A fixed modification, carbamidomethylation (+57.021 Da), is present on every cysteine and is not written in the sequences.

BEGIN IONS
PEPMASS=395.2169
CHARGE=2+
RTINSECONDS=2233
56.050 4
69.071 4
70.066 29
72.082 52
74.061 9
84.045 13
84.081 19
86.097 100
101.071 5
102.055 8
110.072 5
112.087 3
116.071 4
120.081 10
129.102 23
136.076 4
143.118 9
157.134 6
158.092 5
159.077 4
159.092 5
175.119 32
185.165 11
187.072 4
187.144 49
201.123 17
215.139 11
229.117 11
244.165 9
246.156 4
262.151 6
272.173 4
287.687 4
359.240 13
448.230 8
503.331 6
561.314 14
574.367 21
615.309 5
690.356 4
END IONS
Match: GEALFPR
ID confidence: 85%
Mods: none; Calculated monoisotopic mass: 788.4181 Da; Precursor neutral mass: 788.419 Da
Marked peaks:
86.097  imm(L/I)
175.119  y(1)
70.066  imm(P)
84.045  imm(E-H2O)
120.081  imm(F)
102.055  imm(E)
158.092  y(1)-NH3
615.309  b(6)
187.072  b(2)
159.077  a(2)
272.173  y(2)
112.087  imm(R-NH3)

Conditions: The sample was taken from Moorella thermoacetica ATCC 39073. Sample details: strain: ATCC 39073; material: spores; treatment: sporulation at 55 °C; medium: meat liver agar; extract: total spore protein extract. Proteolytic enzyme: trypsin. Instrument: Exactive Plus, HCD.